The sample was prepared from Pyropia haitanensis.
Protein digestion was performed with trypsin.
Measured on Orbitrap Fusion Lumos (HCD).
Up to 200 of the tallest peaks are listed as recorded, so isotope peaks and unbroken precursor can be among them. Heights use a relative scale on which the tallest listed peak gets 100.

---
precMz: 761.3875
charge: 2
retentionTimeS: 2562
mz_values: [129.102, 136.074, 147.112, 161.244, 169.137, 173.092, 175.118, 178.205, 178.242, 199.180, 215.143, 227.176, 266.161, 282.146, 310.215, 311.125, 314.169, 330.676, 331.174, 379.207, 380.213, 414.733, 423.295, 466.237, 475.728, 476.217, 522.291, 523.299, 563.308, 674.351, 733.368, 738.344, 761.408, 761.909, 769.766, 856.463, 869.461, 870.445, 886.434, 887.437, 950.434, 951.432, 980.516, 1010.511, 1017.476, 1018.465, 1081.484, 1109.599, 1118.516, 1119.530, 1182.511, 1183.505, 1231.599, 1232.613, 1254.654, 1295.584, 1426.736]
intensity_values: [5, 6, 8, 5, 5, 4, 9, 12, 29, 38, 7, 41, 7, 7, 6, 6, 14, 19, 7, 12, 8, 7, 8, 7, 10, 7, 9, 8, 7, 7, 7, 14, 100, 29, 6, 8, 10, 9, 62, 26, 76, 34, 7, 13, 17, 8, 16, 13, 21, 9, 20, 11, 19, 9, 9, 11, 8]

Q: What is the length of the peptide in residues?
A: 13 residues long.

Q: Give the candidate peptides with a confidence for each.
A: LILTMPDSM[Oxidation]SIER (very strong, 99%)

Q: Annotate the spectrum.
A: y(1)+ +R = 175.118, y(6)+ = 738.344, y(8)+ +PD = 950.434, y(9)+ +M = 1081.484, y(10)+ +T = 1182.511, y(11)+ +L = 1295.584, b(2)+ +LI = 227.176, y(10)-CH4SO+ = 1118.516, y(11)-CH4SO+ = 1231.599, b(4)-H2O+ = 423.295, a(2)+ = 199.180, y(8)+ isotope = 951.432, y(10)+ isotope = 1183.505, y(11)-CH4SO+ isotope = 1232.613

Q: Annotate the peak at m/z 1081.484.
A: It is y(9)+ at m/z 1081.484: the last 9 residues (MPDSMSIER), charge 1+.

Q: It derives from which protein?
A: Uncharacterized protein (I4F81_009630, A0ACC3CA54, Pyropia yezoensis), residues 414 to 426 (not unique: other genes encoding it, 1).